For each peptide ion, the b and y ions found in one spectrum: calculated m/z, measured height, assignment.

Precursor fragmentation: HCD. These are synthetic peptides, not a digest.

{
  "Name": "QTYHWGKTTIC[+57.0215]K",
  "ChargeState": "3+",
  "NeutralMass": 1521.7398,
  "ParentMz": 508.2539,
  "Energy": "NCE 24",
  "m_z": [147.113,230.114,307.143,311.665,404.223,420.228,497.263,521.275,565.792,622.323,647.324,688.824,697.848,716.315,807.439,993.519],
  "y": [30,15,30,15,10,15,100,30,40,65,100,15,70,5,20,15],
  "assignment": ["y(1)","b(2)","y(2)","y(5)++","y(7)++","y(3)","y(8)++","y(4)","y(9)++","y(5)","y(10)++","b(11)++","y(11)++","b(5)","y(7)","y(8)"]
}

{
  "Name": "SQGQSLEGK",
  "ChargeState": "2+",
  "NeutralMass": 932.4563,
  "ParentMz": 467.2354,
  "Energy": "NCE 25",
  "m_z": [147.113,204.134,216.098,273.119,333.177,401.178,423.719,446.261,533.293,661.352,718.373],
  "y": [3,12,42,4,6,1,5,4,12,6,100],
  "assignment": ["y(1)","y(2)","b(2)","b(3)","y(3)","b(4)","y(8)++","y(4)","y(5)","y(6)","y(7)"]
}

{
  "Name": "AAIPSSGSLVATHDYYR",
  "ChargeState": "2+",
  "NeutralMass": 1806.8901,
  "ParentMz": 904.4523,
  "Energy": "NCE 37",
  "m_z": [143.081,175.119,256.166,338.182,353.218,501.246,512.746,569.288,616.273,641.315,671.336,684.831,728.347,753.331,776.873,833.415,854.379,925.416,1024.485,1137.569,1224.601,1281.622,1368.654,1455.686,1552.739],
  "y": [11,20,5,11,2,84,4,2,21,2,2,5,5,30,19,2,46,100,68,25,20,28,27,32,65],
  "assignment": ["b(2)","y(1)","b(3)","y(2)","b(4)","y(3)","y(8)++","y(9)++","y(4)","y(11)++","b(8)","y(12)++","y(13)++","y(5)","y(14)++","y(15)++","y(6)","y(7)","y(8)","y(9)","y(10)","y(11)","y(12)","y(13)","y(14)"]
}

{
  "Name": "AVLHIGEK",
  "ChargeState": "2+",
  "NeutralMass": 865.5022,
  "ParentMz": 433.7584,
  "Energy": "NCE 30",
  "m_z": [147.113,171.113,276.155,284.197,292.164,333.177,348.706,398.240,421.256,446.261,534.340,583.320,591.361,696.404,720.404,795.472],
  "y": [20,43,4,2,29,30,54,18,18,56,6,66,4,100,6,7],
  "assignment": ["y(1)","b(2)","y(2)","b(3)","y(5)++","y(3)","y(6)++","y(7)++","b(4)","y(4)","b(5)","y(5)","b(6)","y(6)","b(7)","y(7)"]
}

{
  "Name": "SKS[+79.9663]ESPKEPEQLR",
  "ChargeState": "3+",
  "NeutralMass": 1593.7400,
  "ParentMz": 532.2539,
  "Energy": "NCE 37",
  "m_z": [175.119,216.134,288.203,321.682,416.262,450.251,498.777,542.293,545.304,606.815,642.357,771.400,899.495,996.547,1083.579],
  "y": [8,24,4,24,14,2,11,6,15,2,100,23,6,7,2],
  "assignment": ["y(1)","b(2)","y(2)","y(5)++","y(3)","y(7)++","y(8)++","y(9)++","y(4)","y(10)++","y(5)","y(6)","y(7)","y(8)","y(9)"]
}

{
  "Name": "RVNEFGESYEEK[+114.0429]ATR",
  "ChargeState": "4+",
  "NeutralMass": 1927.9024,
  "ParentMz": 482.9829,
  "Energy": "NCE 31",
  "m_z": [175.119,250.135,256.177,276.167,295.174,347.204,370.220,424.217,499.262,505.749,549.265,589.342,613.786,642.297,646.331,703.352,715.831,718.384,832.395,847.427,919.427,1010.490,1097.522],
  "y": [8,2,6,10,3,19,23,2,100,9,15,13,5,12,8,8,2,21,2,28,1,8,9],
  "assignment": ["y(1)","b(4)++","b(2)","y(2)","y(4)++","y(3)","b(3)","y(6)++","b(4)","y(7)++","y(8)++","y(4)","y(9)++","y(10)++","b(5)","b(6)","y(11)++","y(5)","b(7)","y(6)","b(8)","y(7)","y(8)"]
}

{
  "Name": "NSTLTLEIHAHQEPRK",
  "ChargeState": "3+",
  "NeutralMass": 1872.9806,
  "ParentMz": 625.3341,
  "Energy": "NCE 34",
  "m_z": [147.113,202.082,303.130,400.267,433.236,501.765,529.309,558.307,622.828,657.368,679.370,729.894,786.436,794.427,836.960,865.464,1002.523,1115.607,1244.649,1357.734],
  "y": [37,43,9,76,10,42,12,50,44,27,52,100,65,69,37,62,57,17,14,6],
  "assignment": ["y(1)","b(2)","b(3)","y(3)","y(7)++","y(8)++","y(4)","y(9)++","y(10)++","y(5)","y(11)++","y(12)++","y(13)++","y(6)","y(14)++","y(7)","y(8)","y(9)","y(10)","y(11)"]
}

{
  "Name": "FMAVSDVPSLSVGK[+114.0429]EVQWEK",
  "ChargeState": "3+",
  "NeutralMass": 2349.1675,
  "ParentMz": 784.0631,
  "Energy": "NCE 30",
  "m_z": [147.113,276.155,279.116,350.153,449.222,462.235,530.775,559.285,590.293,608.820,651.281,652.336,689.362,708.878,750.349,752.394,800.920,818.404,831.414,850.454,907.968,951.484,1001.018,1036.537,1060.542,1117.564,1216.632,1303.664,1416.748,1503.780,1600.833],
  "y": [5,5,63,51,5,15,2,3,12,2,4,3,7,4,4,3,100,10,2,15,2,14,5,6,7,31,10,20,3,4,25],
  "assignment": ["y(1)","y(2)","b(2)","b(3)","b(4)","y(3)","y(7)++","y(8)++","y(4)","y(9)++","b(6)","y(10)++","y(5)","y(11)++","b(7)","y(12)++","y(13)++","y(6)","b(15)++","y(14)++","y(15)++","y(16)++","y(17)++","y(18)++","y(7)","y(8)","y(9)","y(10)","y(11)","y(12)","y(13)"]
}

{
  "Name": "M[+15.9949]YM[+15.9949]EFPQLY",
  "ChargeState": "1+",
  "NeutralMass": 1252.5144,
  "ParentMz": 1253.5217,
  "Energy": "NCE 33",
  "m_z": [182.081,295.165,311.106,423.224,458.141,520.277,587.184,667.345,734.252,1072.448],
  "y": [7,4,50,5,68,100,100,23,38,4],
  "assignment": ["y(1)","y(2)","b(2)","y(3)","b(3)","y(4)","b(4)","y(5)","b(5)","b(8)"]
}

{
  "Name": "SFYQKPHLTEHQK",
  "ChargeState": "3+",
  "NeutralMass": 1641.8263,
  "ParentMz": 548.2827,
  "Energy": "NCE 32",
  "m_z": [147.113,235.108,275.171,327.666,398.171,412.230,444.722,446.735,495.262,526.230,541.273,559.309,616.309,623.339,642.321,654.325,684.838,704.870,748.868,755.405,778.404,888.436,892.464,989.516,1117.611,1231.611],
  "y": [12,38,9,2,4,11,2,6,19,2,7,32,2,15,20,4,6,100,2,14,6,4,11,67,7,4],
  "assignment": ["y(1)","b(2)","y(2)","b(5)++","b(3)","y(3)","b(7)++","y(7)++","y(8)++","b(4)","y(4)","y(9)++","b(10)++","y(10)++","y(5)","b(5)","b(11)++","y(11)++","b(12)++","y(6)","y(12)++","b(7)","y(7)","y(8)","y(9)","b(10)"]
}

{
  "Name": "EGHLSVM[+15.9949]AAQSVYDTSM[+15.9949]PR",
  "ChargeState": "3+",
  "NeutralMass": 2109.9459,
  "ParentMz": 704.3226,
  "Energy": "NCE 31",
  "m_z": [175.119,272.172,324.130,385.679,419.207,421.197,437.214,456.716,506.239,520.745,524.246,564.261,607.287,623.315,722.314,770.350,841.387,885.377,894.419,912.424,984.445,1040.483,1071.478,1127.515,1199.536],
  "y": [4,25,13,31,10,48,8,21,20,8,4,13,37,12,47,23,33,100,8,39,18,10,25,6,9],
  "assignment": ["y(1)","y(2)","b(3)","b(7)++","y(3)","b(8)++","b(4)","b(9)++","y(4)","b(10)++","b(5)","b(11)++","y(5)","b(6)","y(6)","b(7)","b(8)","y(7)","y(16)++","b(9)","y(8)","b(10)","y(9)","b(11)","y(10)"]
}

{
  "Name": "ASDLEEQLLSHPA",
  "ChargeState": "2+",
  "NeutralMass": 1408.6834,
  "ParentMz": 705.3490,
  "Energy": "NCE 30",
  "m_z": [159.076,187.108,274.103,324.167,387.187,411.199,516.230,524.283,568.801,637.367,645.273,765.425,773.331,886.415,894.468,999.499,1023.511,1136.595,1223.590,1251.622],
  "y": [13,58,100,39,17,56,17,56,3,39,9,30,9,12,65,4,62,14,3,12],
  "assignment": ["b(2)","y(2)","b(3)","y(3)","b(4)","y(4)","b(5)","y(5)","y(10)++","y(6)","b(6)","y(7)","b(7)","b(8)","y(8)","b(9)","y(9)","y(10)","b(11)","y(11)"]
}